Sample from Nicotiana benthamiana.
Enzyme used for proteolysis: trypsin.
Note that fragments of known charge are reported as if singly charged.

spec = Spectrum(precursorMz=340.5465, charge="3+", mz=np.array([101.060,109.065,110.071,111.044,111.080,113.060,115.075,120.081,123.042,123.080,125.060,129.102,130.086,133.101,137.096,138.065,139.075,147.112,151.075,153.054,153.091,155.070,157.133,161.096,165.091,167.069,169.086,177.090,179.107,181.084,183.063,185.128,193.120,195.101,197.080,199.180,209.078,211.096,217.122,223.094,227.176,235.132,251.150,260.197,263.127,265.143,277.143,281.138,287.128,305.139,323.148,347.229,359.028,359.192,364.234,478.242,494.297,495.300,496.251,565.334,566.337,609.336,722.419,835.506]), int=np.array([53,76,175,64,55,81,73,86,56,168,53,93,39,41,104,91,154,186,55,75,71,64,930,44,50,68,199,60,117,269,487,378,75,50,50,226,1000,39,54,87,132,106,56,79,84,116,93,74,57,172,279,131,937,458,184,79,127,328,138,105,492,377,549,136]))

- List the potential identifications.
  LALLLHPDK
Conf.: fairly high

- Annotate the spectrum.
    110.07 imm H
  129.10 y1-H2O
  130.09 y1-NH3
  147.11 y1
  157.13 a2
  185.13 b2
  359.19 y3
  364.23 int LLH
  478.24 y4-H2O
  496.25 y4
  609.34 y5
  722.42 y6
  835.51 y7

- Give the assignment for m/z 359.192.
  The peak at m/z 359.192 is y3: the last 3 residues (PDK), charge 1+.

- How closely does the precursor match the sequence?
  Calculated m/z: 340.5464; error: +0.2 ppm.